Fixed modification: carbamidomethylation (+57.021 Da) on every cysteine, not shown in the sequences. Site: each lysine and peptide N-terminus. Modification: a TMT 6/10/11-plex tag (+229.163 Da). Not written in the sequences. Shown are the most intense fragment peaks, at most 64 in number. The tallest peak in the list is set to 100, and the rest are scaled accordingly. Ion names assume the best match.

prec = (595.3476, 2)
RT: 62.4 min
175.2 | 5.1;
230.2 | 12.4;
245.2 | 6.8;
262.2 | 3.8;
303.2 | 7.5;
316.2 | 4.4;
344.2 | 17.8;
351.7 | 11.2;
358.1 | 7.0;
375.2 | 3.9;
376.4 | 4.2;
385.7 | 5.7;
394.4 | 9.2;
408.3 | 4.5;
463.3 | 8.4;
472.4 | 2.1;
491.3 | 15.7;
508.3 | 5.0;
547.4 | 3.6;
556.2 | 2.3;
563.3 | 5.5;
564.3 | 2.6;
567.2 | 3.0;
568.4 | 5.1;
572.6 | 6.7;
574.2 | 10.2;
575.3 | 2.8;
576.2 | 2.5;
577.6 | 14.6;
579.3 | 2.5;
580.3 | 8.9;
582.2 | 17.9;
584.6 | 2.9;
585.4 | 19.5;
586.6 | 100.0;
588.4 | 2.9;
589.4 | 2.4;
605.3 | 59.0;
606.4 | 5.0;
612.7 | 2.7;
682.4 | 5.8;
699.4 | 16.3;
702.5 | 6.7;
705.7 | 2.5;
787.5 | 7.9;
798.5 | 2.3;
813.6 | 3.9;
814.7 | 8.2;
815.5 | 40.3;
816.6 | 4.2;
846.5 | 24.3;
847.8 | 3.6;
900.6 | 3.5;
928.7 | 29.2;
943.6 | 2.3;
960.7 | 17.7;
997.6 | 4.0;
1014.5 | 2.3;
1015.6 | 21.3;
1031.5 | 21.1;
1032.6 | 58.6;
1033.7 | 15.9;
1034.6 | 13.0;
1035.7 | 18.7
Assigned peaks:
175.2 y1 +R
262.2 y2 +S
375.2 y3 +I
585.4 y5 +PI
699.4 y6 +N
846.5 y7 +F
344.2 b1 +N
491.3 b2 +F
605.3 b3 +N
702.5 b4 +P
815.5 b5 +I
928.7 b6 +I
1015.6 b7 +S
568.4 y5-NH3
682.4 y6-NH3
588.4 b3-NH3
798.5 b5-NH3
997.6 b7-H2O
316.2 a1
463.3 a2
787.5 a5
900.6 a6
586.6 precursor-H2O^2
606.4 b3 13C
816.6 b5 13C
Proposed sequence: NFNPIISR (confidence 99%)
PTMs: only the fixed ones | Molecular formula: C51[13C]4H89N14[15N]O14 | Calculated mass: 1188.6818 Da | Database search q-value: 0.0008 | Protein: NAD(P)H dehydrogenase [quinone] 1 (NQO1, P15559) | Measured neutral mass: 1188.681 Da | Termini: one end was not made by the enzyme | Stretches of unproven order: none

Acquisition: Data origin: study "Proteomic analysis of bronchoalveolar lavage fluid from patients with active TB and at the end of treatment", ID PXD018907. Source species: Homo sapiens. Sample conditions: material: bronchoalveolar lavage fluid supernatant; mixed groups: active TB pretreatment and end of treatment in one TMT set; extract: albumin and IgG depleted, C18 StageTip fractionated peptides; fraction: fraction 7. Proteolysis: trypsin. Spectra were acquired by CID fragmentation; the instrument was Orbitrap Fusion Lumos. The fragment scans are low resolution (about ±0.5 m/z).